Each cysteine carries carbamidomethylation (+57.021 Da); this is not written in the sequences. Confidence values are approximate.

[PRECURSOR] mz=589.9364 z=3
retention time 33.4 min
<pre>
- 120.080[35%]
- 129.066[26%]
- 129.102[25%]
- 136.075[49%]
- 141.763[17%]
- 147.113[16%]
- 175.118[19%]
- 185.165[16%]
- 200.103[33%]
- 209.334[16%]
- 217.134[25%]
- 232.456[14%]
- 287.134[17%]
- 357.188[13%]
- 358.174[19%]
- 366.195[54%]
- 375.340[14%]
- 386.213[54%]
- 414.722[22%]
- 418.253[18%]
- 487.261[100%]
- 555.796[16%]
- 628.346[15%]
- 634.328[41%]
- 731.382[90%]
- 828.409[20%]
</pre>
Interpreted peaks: 175.118 is y1 | 386.213 is y4 | 487.261 is y5 | 634.328 is y6 | 731.382 is y7 | 366.195 is y7 2+ | 129.066 is b2 | 200.103 is b3 | 287.134 is b4 | 358.174 is b5 | 357.188 is y7-H2O 2+ | 120.080 is imm(F) | 136.075 is imm(Y)
Top hit: GAASAQSGYEDPFTGPGR
Probability: 0.99
Mods: none | Calculated mass: 1766.7860 Da | From protein: Ubiquitin fusion degradation protein 3 homolog (ufd-3, G5EES6) | Organism: Caenorhabditis elegans | Neutral mass: 1766.787 Da

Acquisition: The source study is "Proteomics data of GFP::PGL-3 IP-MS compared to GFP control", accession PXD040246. Sample organism: Caenorhabditis elegans. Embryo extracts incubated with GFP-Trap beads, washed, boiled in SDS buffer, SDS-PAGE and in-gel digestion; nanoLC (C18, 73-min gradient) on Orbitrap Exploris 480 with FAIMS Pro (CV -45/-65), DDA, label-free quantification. Sample conditions: material: embryos; treatment: heat stress (26 °C); extract: GFP-Trap immunoprecipitation. Proteolytic enzyme: trypsin. The fragmentation method was HCD, and the measurements were made on Orbitrap Exploris 480.